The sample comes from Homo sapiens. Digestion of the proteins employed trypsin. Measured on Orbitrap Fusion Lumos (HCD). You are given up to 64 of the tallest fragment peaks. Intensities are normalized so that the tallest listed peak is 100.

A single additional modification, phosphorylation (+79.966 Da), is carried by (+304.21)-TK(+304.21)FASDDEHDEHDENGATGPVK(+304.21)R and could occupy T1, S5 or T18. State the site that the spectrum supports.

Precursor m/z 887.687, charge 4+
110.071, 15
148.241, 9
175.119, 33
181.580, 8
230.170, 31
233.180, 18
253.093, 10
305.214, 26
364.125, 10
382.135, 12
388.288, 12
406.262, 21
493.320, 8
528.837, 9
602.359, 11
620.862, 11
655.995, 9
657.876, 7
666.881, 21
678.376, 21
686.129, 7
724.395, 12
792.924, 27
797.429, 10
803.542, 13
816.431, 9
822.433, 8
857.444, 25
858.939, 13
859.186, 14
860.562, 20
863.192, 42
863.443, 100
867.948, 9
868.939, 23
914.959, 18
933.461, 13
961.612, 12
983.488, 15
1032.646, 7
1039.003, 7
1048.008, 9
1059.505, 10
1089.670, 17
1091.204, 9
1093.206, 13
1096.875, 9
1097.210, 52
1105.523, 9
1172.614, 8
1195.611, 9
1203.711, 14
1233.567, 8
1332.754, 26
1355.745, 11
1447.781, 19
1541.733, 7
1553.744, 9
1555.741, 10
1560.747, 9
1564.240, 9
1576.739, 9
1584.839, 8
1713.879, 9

It is S5, and not T1, that fits b1 at 406.262, b3^2 at 493.320 and b4^2 at 528.837. The signal assigned to y12^2 at 792.924, y13^2 at 857.444 and y10 at 1332.754 is compatible with S5 and not with T18. The peptide is (+304.21)-TK(+304.21)FAS(+79.97)DDEHDEHDENGATGPVK(+304.21)R; the site is S5.

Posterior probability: 99%
Labelled peaks: imm H 110.071 | y1 175.119 | HD internal 253.093 | cleaved tag 305.214 | DEH-H2O internal 364.125 | DEH internal 382.135 | b1 406.262 | b3^2 493.320 | b4^2 528.837 | y9^2 602.359 | b6-H3PO4^2 620.862 | y15^3 655.995 | y10-H2O^2 657.876 | y10^2 666.881 | b7-H3PO4^2 678.376 | y11^2 724.395 | y12^2 792.924 | y4 803.542 | y13^2 857.444 | y5 860.562 | p-H3PO4^4 863.192 | p-H3PO4^4 13C 863.443 | b10-H3PO4^2 868.939 | y14^2 914.959 | b11-H3PO4^2 933.461 | y6 961.612 | y15^2 983.488 | y7 1032.646 | y16-H2O^2 1039.003 | y16^2 1048.008 | b13-H3PO4^2 1059.505 | y8 1089.670 | y17^2 1105.523 | y9 1203.711 | y10 1332.754 | b7-H3PO4 1355.745 | y11 1447.781 | y12 1584.839 | y13 1713.879